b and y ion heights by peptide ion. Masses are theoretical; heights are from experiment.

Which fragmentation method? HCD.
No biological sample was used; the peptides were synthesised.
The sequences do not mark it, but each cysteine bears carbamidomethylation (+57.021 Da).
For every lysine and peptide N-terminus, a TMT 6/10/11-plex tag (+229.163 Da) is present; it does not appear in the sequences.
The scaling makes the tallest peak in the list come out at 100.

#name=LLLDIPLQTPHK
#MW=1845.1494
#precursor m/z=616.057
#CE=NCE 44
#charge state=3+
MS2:
257.171 25 "y2++", 305.697 11 "y3++", 343.254 12 "b1+", 376.276 40 "y1+", 456.338 15 "b2+",
513.335 25 "y2+", 569.422 8 "b3+", 684.449 100 "b4+", 711.435 4 "y4+", 797.533 29 "b5+",
839.494 1 "y5+", 894.586 2 "b6+", 1007.670 3 "b7+", 1049.630 1 "y7+"
END

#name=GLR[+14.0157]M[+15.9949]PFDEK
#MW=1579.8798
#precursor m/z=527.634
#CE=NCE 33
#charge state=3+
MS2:
285.700 16 "b3++", 287.192 3 "b1+", 359.218 16 "b4++", 376.276 19 "y1+", 400.276 6 "b2+",
432.737 27 "y5++", 481.278 2 "b6++", 505.318 100 "y2+", 538.792 39 "b7++", 570.393 2 "b3+",
603.313 3 "b8++", 620.345 33 "y3+", 767.414 8 "y4+", 864.466 25 "y5+", 1011.502 2 "y6+"
END

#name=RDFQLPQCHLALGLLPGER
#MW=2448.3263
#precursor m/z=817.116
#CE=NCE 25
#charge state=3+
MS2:
175.119 21 "y1+", 445.258 7 "b5++", 458.236 27 "y4+", 501.298 13 "b2+", 557.814 12 "b7++",
571.320 9 "y5+", 588.348 10 "y11++", 637.829 17 "b8++", 668.364 8 "y12++", 684.404 9 "y6+",
706.359 58 "b9++", 741.425 45 "y7+", 762.901 100 "b10++", 776.425 8 "b4+", 780.919 21 "y14++",
798.419 79 "b11++", 854.509 36 "y8+", 854.961 78 "b12++", 883.472 19 "b13++", 889.509 20 "b5+",
925.547 72 "y9+", 940.014 24 "b14++", 975.025 14 "y17++", 996.556 49 "b15++", 1032.538 8 "y18++",
1038.631 27 "y10+", 1114.621 9 "b7+", 1138.115 11 "b18++", 1175.690 10 "y11+"
END

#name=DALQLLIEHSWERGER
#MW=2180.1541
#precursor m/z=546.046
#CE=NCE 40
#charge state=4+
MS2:
175.119 55 "y1+", 345.197 21 "b1+", 352.837 4 "y8+++", 361.183 11 "y3+", 416.234 88 "b2+",
416.707 3 "y6++", 460.223 10 "y7++", 528.752 51 "y8++", 529.318 93 "b3+", 593.273 40 "y9++",
649.815 54 "y10++", 657.377 100 "b4+", 706.357 36 "y11++", 762.900 15 "y12++", 770.461 35 "b5+",
883.545 7 "b6+"
END

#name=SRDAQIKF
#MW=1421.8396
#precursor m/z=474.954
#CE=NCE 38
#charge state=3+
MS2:
166.086 11 "y1+", 237.155 10 "b2++", 294.669 56 "b3++", 317.202 4 "b1+", 330.187 8 "b4++",
394.217 27 "b5++", 450.759 10 "b6++", 523.344 100 "y2+", 588.330 12 "b3+", 636.428 33 "y3+",
659.367 12 "b4+", 764.487 7 "y4+", 787.426 11 "b5+", 835.524 13 "y5+", 900.510 11 "b6+"
END

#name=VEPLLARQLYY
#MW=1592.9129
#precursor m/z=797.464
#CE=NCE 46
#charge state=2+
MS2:
182.081 7 "y1+", 329.239 59 "b1+", 345.145 7 "y2+", 458.281 88 "b2+", 504.824 9 "b7++",
555.334 41 "b3+", 668.418 100 "b4+", 742.388 6 "y5+", 781.502 39 "b5+", 813.425 5 "y6+",
852.539 17 "b6+", 926.509 5 "y7+", 1008.640 3 "b7+", 1039.594 3 "y8+", 1136.646 26 "y9+",
1265.689 3 "y10+"
END

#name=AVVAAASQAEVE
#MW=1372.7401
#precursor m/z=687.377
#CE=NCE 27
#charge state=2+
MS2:
148.060 19 "y1+", 247.129 39 "y2+", 499.344 10 "b3+", 570.381 24 "b4+", 641.418 64 "b5+",
712.456 100 "b6+", 799.488 42 "b7+", 927.546 47 "b8+", 998.583 36 "b9+", 1127.626 85 "b10+"
END

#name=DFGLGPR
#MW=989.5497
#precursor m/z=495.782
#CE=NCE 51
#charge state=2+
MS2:
175.119 37 "y1+", 272.172 11 "y2+", 329.193 10 "y3+", 345.197 100 "b1+", 442.277 3 "y4+",
492.266 47 "b2+", 499.299 8 "y5+", 549.287 96 "b3+", 646.367 32 "y6+", 662.371 11 "b4+",
719.393 5 "b5+"
END

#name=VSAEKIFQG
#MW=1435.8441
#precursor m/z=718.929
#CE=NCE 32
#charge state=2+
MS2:
204.098 5 "y2+", 329.239 59 "b1+", 351.166 3 "y3+", 416.271 21 "b2+", 464.250 2 "y4+",
487.308 65 "b3+", 543.850 91 "b6++", 616.350 31 "b4+", 617.384 100 "b7++", 681.413 96 "b8++",
821.508 24 "y5+", 950.551 13 "y6+", 973.608 8 "b5+", 1021.588 15 "y7+", 1086.692 7 "b6+",
1108.620 66 "y8+", 1233.761 6 "b7+"
END

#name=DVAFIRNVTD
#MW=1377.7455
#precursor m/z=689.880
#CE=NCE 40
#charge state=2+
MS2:
235.092 14 "y2+", 345.197 69 "b1+", 444.266 25 "b2+", 466.282 29 "b6++", 515.303 67 "b3+",
523.303 13 "b7++", 572.837 5 "b8++", 604.305 7 "y5+", 623.361 9 "b9++", 662.371 100 "b4+",
775.455 22 "b5+", 864.457 9 "y7+", 935.495 10 "y8+", 1034.563 34 "y9+"
END

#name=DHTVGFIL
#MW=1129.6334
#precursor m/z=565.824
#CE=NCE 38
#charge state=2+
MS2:
132.102 3 "y1+", 245.186 10 "y2+", 341.690 14 "b4++", 345.197 8 "b1+", 370.200 100 "b5++",
443.735 7 "b6++", 482.256 17 "b2+", 500.277 1 "b7++", 583.304 16 "b3+", 682.372 7 "b4+",
739.394 26 "b5+", 886.462 11 "b6+"
END

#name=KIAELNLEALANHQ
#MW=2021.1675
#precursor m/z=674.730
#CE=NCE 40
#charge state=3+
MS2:
147.076 12 "y1+", 284.135 23 "y2+", 294.218 7 "b1++", 350.760 8 "b2++", 386.278 12 "b3++",
398.178 6 "y3+", 450.800 42 "b4++", 469.215 3 "y4+", 507.342 24 "b5++", 564.363 100 "b6++",
587.428 7 "b1+", 620.905 52 "b7++", 653.337 3 "y6+", 685.426 96 "b8++", 700.512 2 "b2+",
720.945 66 "b9++", 771.549 3 "b3+", 777.487 6 "b10++", 900.592 10 "b4+", 1013.676 6 "b5+",
1127.719 10 "b6+", 1369.846 4 "b8+"
END

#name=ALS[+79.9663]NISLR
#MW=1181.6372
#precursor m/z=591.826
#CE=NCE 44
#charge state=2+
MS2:
175.119 100 "y1+", 288.203 15 "y2+", 301.207 53 "b1+", 375.235 19 "y3+", 414.291 20 "b2+",
488.319 7 "y4+", 602.362 9 "y5+"
END